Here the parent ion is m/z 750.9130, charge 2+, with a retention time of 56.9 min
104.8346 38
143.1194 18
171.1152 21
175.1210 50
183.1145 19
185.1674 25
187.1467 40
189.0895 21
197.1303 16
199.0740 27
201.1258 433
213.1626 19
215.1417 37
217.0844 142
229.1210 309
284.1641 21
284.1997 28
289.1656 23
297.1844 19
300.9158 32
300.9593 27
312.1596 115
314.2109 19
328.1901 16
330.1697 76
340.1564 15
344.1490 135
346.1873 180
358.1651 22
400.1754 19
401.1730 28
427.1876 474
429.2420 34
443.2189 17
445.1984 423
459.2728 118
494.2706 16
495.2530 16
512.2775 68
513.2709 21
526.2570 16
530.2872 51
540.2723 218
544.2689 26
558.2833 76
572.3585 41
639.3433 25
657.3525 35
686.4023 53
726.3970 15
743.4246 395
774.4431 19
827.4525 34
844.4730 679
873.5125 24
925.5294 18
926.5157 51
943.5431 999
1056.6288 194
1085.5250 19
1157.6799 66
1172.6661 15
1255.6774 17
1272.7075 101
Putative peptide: DIDTIVTGNILGNR
Confidence in the match: 99%
Also possible: none
Elemental formula: C63H109N19O23 | Monoisotopic mass: 1499.7944 Da | Intensity explained: 92% | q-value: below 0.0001 | Neutral mass: 1499.811 Da | Residues the ladder does not order: D1-I2
Labelled peaks: y1 = 175.1210, y2 = 289.1656, y3 = 346.1873, y4 = 459.2728, y5 = 572.3585, y6 = 686.4023, y7 = 743.4246, y8 = 844.4730, y9 = 943.5431, y10 = 1056.6288, y11 = 1157.6799, y12 = 1272.7075, b2 = 229.1210, b3 = 344.1490, b4 = 445.1984, b5 = 558.2833, b6 = 657.3525, y7-NH3 = 726.3970, y8-NH3 = 827.4525, y9-H2O = 925.5294, y9-NH3 = 926.5157, y12-NH3 = 1255.6774, b4-H2O = 427.1876, b5-H2O = 540.2723, b6-H2O = 639.3433, a2 = 201.1258, a5 = 530.2872, LG-CO internal = 143.1194, LG internal = 171.1152, IV-CO internal = 185.1674, TI-CO internal = 187.1467, DT-CO internal = 189.0895, TI-H2O internal = 197.1303, DT-H2O internal = 199.0740, IV internal = 213.1626, TI internal = 215.1417, DT internal = 217.0844, ILG internal = 284.1997, IDT-H2O internal = 312.1596, TIV internal = 314.2109, IDT internal = 330.1697, DTIV internal = 429.2420
Apparently also in the isolation window: EVVDLAVEIGQTVK, charge 2, m/z 750.43; its peaks: b3 = 328.1901, b4 = 443.2189, y7 = 774.4431, y8 = 873.5125, y11 = 1172.6661

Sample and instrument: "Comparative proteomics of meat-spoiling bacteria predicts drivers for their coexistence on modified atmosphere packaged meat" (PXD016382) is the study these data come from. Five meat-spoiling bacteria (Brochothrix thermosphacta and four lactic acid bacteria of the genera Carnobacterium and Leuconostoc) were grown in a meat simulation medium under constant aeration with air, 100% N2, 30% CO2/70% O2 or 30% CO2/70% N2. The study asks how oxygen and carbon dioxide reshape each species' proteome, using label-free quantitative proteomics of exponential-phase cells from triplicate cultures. Experimental condition: material: bacterial cells; medium: meat simulation medium; time: exponential growth phase. Digestion of the proteins employed trypsin. The instrument was Q Exactive HF-X, and the fragmentation method was HCD.